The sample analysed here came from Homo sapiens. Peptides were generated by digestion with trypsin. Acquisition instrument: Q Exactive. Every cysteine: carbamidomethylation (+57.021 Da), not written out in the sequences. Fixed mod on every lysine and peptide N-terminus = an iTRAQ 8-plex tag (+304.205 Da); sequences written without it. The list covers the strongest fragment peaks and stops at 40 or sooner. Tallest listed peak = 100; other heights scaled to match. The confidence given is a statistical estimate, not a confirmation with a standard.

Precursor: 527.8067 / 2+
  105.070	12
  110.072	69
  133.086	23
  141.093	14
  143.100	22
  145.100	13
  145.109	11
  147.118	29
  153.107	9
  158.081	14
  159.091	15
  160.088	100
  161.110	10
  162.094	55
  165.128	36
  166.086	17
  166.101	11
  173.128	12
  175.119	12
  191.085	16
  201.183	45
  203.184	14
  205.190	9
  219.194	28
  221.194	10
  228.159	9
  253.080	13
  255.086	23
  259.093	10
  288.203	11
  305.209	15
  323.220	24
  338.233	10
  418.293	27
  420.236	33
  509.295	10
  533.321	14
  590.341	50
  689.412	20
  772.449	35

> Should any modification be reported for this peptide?
No, none.

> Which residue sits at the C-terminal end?
The residue is phenylalanine (F).

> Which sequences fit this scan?
* DLGVTVF: 0.95

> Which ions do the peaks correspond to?
y1 = 166.086; b1 = 420.236; b2 = 533.321; b3 = 590.341; b4 = 689.412; b5-H2O = 772.449; whole tag = 305.209